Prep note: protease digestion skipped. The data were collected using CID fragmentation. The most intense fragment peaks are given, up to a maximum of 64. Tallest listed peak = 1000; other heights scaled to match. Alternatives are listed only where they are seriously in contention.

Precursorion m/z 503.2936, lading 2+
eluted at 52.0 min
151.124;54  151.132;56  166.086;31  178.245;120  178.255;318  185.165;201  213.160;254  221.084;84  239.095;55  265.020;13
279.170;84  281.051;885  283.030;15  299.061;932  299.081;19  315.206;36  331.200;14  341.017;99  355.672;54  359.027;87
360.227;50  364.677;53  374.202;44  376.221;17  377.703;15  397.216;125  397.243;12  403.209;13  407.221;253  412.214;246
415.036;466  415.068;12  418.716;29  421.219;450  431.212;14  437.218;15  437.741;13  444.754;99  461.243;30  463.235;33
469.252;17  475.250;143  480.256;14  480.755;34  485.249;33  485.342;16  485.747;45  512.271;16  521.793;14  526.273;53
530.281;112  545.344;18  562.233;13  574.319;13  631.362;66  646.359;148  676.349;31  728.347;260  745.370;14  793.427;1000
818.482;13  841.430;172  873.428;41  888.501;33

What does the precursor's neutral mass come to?
By the relation M = (m/z − 1.00728) × 2, M is 1004.573 Da.

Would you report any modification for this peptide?
Yes, namely oxidation on M7.

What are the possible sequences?
VLFGKPM[+15.9949]VV, probability 99%

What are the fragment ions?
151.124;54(unassigned)  151.132;56(unassigned)  166.086;31(unassigned)  178.245;120(unassigned)  178.255;318(unassigned)  185.165;201(a2)  213.160;254(b2)  221.084;84(unassigned)  239.095;55(unassigned)  265.020;13(unassigned)
279.170;84(unassigned)  281.051;885(unassigned)  283.030;15(unassigned)  299.061;932(unassigned)  299.081;19(unassigned)  315.206;36(unassigned)  331.200;14(unassigned)  341.017;99(unassigned)  355.672;54(unassigned)  359.027;87(unassigned)
360.227;50(b3)  364.677;53(unassigned)  374.202;44(unassigned)  376.221;17(unassigned)  377.703;15(unassigned)  397.216;125(y7²⁺)  397.243;12(y4-CH4SO)  403.209;13(unassigned)  407.221;253(unassigned)  412.214;246(unassigned)
415.036;466(unassigned)  415.068;12(unassigned)  418.716;29(unassigned)  421.219;450(unassigned)  431.212;14(unassigned)  437.218;15(unassigned)  437.741;13(unassigned)  444.754;99(b8²⁺)  461.243;30(y4)  463.235;33(unassigned)
469.252;17(unassigned)  475.250;143(unassigned)  480.256;14(unassigned)  480.755;34(unassigned)  485.249;33(unassigned)  485.342;16(unassigned)  485.747;45(unassigned)  512.271;16(unassigned)  521.793;14(unassigned)  526.273;53(unassigned)
530.281;112(unassigned)  545.344;18(b5)  562.233;13(unassigned)  574.319;13(unassigned)  631.362;66(unassigned)  646.359;148(y6)  676.349;31(unassigned)  728.347;260(unassigned)  745.370;14(unassigned)  793.427;1000(y7)
818.482;13(unassigned)  841.430;172(unassigned)  873.428;41(unassigned)  888.501;33(b8)
Probable co-eluting peptide: TLSEVTNQL (2+, m/z 502.77): y3 374.202, b4 431.212, y4 475.250, b5 530.281, y5 574.319, b7 745.370, b8 873.428